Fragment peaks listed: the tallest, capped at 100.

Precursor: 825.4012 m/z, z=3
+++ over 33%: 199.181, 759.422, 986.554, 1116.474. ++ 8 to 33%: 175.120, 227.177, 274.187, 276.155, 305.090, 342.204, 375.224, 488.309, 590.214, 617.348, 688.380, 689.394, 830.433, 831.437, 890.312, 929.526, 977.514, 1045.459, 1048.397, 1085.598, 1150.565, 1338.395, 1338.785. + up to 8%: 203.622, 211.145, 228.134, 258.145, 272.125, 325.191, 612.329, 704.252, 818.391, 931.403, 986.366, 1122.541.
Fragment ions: 276.16 [y2 +EK], 375.22 [y3 +V], 488.31 [y4 +L], 617.35 [y5 +E], 688.38 [y6 +A], 759.42 [y7 +A], 929.53 [y9 +GL], 986.55 [y10 +G], 227.18 [b2 +LL], 342.20 [b3 +D], 931.40 [b8], 1045.46 [b9 +N], 1116.47 [b10 +A], 258.15 [y2-H2O], 199.18 [a2], 228.13 [GGL internal], 272.13 [DVG internal], 590.21 [PTM(+15.99)ED internal], 704.25 [PTM(+15.99)EDN internal]
Proposed peptide: LLDPTM(+15.99)EDNAASDVGGLAAELVEK
Confidence: highly likely
Mods: oxidation on M6; Theoretical neutral mass: 2473.1894 Da; Error: -3.1 ppm; Explained intensity: 65%; Protein: Importin N-terminal domain-containing protein (SMACR_04697, A0A8S8ZN91); Location: 749-772; Measured neutral mass: 2473.182 Da

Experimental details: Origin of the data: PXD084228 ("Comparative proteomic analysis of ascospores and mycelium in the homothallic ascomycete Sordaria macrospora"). The material is from Sordaria macrospora. Recorded for this sample: genotype: wild type; medium: SWG medium. For digestion, trypsin was used. Mass spectrometer: Q Exactive HF. Fragmentation method: HCD.